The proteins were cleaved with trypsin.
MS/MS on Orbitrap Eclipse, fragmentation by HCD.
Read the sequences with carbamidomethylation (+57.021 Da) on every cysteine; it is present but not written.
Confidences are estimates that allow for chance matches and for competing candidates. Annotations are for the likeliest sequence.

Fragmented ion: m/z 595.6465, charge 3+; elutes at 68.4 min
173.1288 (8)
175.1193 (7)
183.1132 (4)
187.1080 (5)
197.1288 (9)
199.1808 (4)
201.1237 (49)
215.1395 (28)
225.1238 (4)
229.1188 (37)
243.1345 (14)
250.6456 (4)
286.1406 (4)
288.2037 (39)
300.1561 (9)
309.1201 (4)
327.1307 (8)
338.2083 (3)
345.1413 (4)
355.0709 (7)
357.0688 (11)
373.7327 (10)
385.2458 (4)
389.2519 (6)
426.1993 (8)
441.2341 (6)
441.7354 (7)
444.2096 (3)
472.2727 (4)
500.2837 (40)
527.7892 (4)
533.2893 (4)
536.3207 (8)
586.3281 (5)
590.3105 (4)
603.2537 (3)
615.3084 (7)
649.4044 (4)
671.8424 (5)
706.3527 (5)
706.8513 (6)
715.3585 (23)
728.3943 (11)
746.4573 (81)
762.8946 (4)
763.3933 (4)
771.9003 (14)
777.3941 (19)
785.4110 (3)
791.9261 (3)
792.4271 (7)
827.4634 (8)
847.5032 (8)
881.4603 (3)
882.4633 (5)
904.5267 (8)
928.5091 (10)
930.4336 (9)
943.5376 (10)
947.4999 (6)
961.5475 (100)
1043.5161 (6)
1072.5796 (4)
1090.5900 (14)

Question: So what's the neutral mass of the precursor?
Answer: M = (m/z − 1.00728) × 3 = 1783.918 Da.

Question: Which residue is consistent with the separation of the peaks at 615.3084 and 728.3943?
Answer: The gap equals 113.0859 and corresponds to leucine or isoleucine (L/I), which has a residue mass of 113.0841.

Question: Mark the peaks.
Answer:
mz,ion
175.1193,y1
288.2037,y2
500.2837,y4
250.6456,y4^2
615.3084,y5
728.3943,y6
827.4634,y7
928.5091,y8
533.2893,y9^2
590.3105,y10^2
671.8424,y11^2
715.3585,y12^2
771.9003,y13^2
243.1345,b2
706.3527,y12-18^2
706.8513,y12-17^2
762.8946,y13-18^2
763.3933,y13-17^2
225.1238,b2-18
338.2083,b3-18
215.1395,a2

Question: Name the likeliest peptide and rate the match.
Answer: {"ELLSYNHTVLDPDLR": 0.99}
Probably mixed in: VEGGTPLFTLR/2 at m/z 595.33, with b2 229.1188, b3 286.1406, y3 389.2519, b5 444.2096, y4 536.3207, y5 649.4044, y6 746.4573, y7 847.5032, y8 904.5267, y9 961.5475, y10 1090.5900